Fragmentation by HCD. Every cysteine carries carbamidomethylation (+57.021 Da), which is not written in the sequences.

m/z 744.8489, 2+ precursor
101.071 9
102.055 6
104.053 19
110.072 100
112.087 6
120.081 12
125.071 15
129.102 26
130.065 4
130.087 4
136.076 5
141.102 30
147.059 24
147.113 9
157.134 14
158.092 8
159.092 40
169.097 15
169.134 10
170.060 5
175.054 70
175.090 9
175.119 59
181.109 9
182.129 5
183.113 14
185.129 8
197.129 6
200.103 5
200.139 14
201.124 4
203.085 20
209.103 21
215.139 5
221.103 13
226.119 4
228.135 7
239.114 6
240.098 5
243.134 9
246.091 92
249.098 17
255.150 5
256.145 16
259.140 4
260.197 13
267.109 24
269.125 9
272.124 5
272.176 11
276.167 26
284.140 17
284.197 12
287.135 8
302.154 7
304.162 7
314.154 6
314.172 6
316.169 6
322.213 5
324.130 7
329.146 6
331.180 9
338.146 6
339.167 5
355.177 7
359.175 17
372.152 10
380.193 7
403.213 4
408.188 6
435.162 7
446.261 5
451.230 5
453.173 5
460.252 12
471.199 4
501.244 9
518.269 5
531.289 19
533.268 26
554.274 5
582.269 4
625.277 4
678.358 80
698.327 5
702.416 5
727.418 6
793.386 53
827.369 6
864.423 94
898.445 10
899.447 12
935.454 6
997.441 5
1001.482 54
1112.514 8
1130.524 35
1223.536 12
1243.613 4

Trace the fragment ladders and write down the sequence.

With m/z 744.8489 and charge 2+, the precursor has a neutral mass of 1487.683 Da.

Beginning at water plus a proton (19.018), read the y ions from the C-terminus:
y1 175.119: +156.101 = R
y2 304.162: +129.043 = E
y 460.252: +156.090 = possibly R, or G + V (order not shown)
y 531.289: +71.037 = A
y 678.358: +147.069 = F
y 793.386: +115.028 = D
y 864.423: +71.037 = A
y 1001.482: +137.059 = H
y 1130.524: +129.042 = E
y 1243.613: +113.089 = L/I
From the end of the y ladder to the whole peptide (MH+): 245.08 = possibly M + N (order not shown)

Reading the b ions from the N-terminus, with a proton (1.007) as the start:
b 175.054: +174.047 = a gap consistent with S + S
b 246.091: +71.037 = A
b 359.175: +113.084 = L/I
b 625.277: +266.102 = possibly E + H (order not shown)

From these steps alone: <gap 174.047>ALEHADFA<gap 156.090>ER. Read L as L or I.

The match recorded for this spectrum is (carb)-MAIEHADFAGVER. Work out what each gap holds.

174.047 Da is (carb)-M, whose residues add up to 174.046.
156.090 Da is GV, whose residues add up to 156.090.
Peptide mass: 1487.683 Da (calculated).

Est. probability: 99%
Identified fragments:
imm. H	110.072
y(8)	864.423
b(2)	246.091
y(6)	678.358
b(1)	175.054
y(1)	175.119
y(9)	1001.482
y(7)	793.386
y(10)	1130.524
a(1)	147.059
int(EH)	267.109
int(HA)	209.103
y(5)	531.289
imm. M	104.053
b(3)	359.175
int(EH-H2O)	249.098
int(AI-CO)	157.134
y(4)	460.252
imm. F	120.081
int(IE)	243.134
y(9)++	501.244
a(3)	331.180
int(HA-CO)	181.109
y(1)-NH3	158.092
y(10)-H2O	1112.514
int(AI)	185.129
y(2)-NH3	287.135
int(HAD)	324.130
y(2)	304.162
int(IEH)	380.193
int(AGV)	228.135
int(EHA)	338.146
int(AIE)	314.172
imm. E	102.055
int(EH-CO)	239.114
imm. R-NH3	112.087
int(AIEH)	451.230
int(IE-CO)	215.139
int(EHAD)	453.173
b(5)	625.277
y(11)	1243.613
int(HADF)	471.199